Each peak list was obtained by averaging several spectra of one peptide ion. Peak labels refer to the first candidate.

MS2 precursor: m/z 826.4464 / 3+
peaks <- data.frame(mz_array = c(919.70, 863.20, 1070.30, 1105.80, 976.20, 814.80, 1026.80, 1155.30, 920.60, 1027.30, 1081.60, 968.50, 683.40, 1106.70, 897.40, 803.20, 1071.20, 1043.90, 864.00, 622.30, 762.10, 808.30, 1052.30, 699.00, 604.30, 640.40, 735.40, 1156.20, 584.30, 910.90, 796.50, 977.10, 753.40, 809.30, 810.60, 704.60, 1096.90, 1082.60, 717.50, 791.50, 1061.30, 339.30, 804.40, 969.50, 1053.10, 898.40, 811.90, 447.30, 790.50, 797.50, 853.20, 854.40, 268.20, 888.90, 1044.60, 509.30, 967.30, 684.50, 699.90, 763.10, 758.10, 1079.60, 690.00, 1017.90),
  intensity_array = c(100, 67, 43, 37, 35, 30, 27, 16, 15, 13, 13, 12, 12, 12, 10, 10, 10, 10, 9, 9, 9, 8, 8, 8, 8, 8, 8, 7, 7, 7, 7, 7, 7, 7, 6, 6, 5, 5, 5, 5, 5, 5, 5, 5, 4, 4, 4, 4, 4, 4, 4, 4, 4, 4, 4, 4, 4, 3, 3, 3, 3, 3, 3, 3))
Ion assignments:
447.30 → y4
584.30 → y5 +H
683.40 → y6 +V
796.50 → y7 +I
897.40 → y8 +T
968.50 → y9 +A
1081.60 → y10 +L
704.60 → y13 2+ +INV
762.10 → y14 2+ +D
863.20 → y16 2+ +SD
919.70 → y17 2+ +L
976.20 → y18 2+ +I
1026.80 → y19 2+ +T
1070.30 → y20 2+ +S
1105.80 → y21 2+ +A
1155.30 → y22 2+ +V
803.20 → y23 3+ +P
268.20 → b3 +APV
339.30 → b4 +A
640.40 → b7 +STI
753.40 → b8 +L
699.00 → b14 2+
509.30 → b6-H2O
622.30 → b7-H2O
735.40 → b8-H2O
684.50 → y6 13C
797.50 → y7 13C
898.40 → y8 13C
969.50 → y9 13C
1082.60 → y10 13C
Leading candidate: APVASTILSDDINVLATIVHEGNK 0.99
Modified residues: none
Bond coverage: 17 of 23
Taxon: Schizosaccharomyces pombe

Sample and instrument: organism=Schizosaccharomyces pombe. Frag. method: CID. Fragment tolerance: 0.5 m/z.